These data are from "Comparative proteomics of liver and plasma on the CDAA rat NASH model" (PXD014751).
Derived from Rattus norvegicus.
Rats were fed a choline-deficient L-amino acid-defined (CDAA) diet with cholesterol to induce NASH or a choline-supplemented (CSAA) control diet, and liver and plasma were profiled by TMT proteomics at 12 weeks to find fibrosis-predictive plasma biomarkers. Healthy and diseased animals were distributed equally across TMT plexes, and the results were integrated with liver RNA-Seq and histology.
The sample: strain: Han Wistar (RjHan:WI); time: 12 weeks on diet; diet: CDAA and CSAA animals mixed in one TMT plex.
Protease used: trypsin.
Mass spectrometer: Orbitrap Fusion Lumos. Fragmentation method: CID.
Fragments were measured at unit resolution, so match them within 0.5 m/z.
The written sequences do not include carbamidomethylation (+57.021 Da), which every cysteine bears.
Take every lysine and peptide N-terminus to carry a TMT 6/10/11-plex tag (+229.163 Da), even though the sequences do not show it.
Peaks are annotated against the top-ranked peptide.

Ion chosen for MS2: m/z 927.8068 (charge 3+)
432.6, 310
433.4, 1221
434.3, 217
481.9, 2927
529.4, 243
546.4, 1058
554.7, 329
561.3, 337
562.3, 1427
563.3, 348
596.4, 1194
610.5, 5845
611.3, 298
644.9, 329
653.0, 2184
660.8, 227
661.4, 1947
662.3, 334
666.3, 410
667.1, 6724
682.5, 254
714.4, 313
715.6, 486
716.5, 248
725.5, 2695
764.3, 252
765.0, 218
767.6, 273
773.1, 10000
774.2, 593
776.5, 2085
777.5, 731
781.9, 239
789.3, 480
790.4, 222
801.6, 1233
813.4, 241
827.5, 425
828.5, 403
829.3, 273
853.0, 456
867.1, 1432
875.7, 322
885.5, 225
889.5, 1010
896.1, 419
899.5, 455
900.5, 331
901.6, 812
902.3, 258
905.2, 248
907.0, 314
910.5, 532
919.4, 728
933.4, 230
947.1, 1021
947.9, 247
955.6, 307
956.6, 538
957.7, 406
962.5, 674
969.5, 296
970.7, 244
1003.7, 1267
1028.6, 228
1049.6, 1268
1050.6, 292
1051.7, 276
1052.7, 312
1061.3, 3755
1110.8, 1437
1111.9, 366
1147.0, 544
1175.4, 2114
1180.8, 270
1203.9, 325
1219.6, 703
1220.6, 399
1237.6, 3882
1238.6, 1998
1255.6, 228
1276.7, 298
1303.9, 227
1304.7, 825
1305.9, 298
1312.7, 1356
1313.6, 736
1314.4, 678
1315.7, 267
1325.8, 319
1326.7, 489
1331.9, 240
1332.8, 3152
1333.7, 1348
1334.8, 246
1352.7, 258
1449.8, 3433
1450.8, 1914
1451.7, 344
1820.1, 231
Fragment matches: {"y2+ +GK": 433.4, "y3+ +E": 562.3, "y4+ +V": 661.4, "y5+ +D": 776.5, "y6+ +I": 889.5, "y7+ +C": 1049.6, "y8+ +M": 1180.8, "y9+ +G": 1237.6, "y10+ +D": 1352.7, "y11+ +P": 1449.8, "y11++": 725.5, "y12++ +I": 781.9, "y14+ +EQ": 1820.1, "y14++": 910.5, "b4+": 962.5, "b4++": 481.9, "b5++ +E": 546.4, "b6+ +Q": 1219.6, "b6++": 610.5, "b7+ +I": 1332.8, "b7++": 667.1, "b9++ +PD": 773.1, "b10++ +G": 801.6, "b11++ +M": 867.1, "b12++ +C": 947.1, "b13++ +I": 1003.7, "b14++ +D": 1061.3, "b15++ +V": 1110.8, "b16++ +E": 1175.4, "y14-H2O++": 901.6, "b7-NH3+": 1315.7, "y2+ isotope": 434.3, "y3+ isotope": 563.3, "y4+ isotope": 662.3, "y5+ isotope": 777.5, "y7+ isotope": 1050.6, "y9+ isotope": 1238.6, "b7+ isotope": 1333.7, "y11+ isotope": 1450.8}
Assignment: MEKDEQIPDGMCIDVEGK
Certainty: 0.99
Modified residues: only the fixed ones
Precursor mass error: -0.6 ppm
Bond coverage: 13 of 17
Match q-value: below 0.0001